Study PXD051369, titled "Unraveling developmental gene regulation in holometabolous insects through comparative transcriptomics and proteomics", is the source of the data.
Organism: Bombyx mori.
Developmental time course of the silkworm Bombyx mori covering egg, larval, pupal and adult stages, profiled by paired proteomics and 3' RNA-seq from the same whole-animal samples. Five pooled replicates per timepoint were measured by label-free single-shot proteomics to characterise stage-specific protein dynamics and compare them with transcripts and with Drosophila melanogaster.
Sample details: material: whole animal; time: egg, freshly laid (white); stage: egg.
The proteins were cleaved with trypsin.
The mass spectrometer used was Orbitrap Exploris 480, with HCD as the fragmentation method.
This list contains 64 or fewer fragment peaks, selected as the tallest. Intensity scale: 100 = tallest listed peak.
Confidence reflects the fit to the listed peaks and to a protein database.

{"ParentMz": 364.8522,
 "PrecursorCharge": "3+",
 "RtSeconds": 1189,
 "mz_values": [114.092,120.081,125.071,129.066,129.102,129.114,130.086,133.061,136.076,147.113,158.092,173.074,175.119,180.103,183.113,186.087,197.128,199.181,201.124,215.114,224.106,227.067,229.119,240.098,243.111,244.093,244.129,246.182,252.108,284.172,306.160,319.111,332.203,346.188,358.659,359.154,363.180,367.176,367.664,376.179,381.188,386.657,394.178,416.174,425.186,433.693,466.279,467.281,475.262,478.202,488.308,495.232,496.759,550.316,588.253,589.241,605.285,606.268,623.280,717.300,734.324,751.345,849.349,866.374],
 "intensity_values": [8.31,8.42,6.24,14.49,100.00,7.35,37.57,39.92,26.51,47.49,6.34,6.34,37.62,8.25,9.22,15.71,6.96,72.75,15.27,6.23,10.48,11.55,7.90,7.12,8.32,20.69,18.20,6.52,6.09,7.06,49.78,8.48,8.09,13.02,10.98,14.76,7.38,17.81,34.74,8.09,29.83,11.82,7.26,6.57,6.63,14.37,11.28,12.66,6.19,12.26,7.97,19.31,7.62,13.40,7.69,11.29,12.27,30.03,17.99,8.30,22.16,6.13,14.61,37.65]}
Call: LIDQQNHN(-17.03)K
Estimated confidence: 70%
Precursor neutral mass: 1091.535 Da
Annotation:
y1-H2O	129.102
a2	199.181
y1	147.113
y7	866.374
y1-NH3	130.086
y6-NH3^2+	367.664
y5-NH3	606.268
y3	381.188
y6-NH3	734.324
y4	495.232
y2	244.129
y7-NH3	849.349
y7^2+	433.693
y4-NH3	478.202
y6^2+	376.179
y3-H2O	363.180
y6	751.345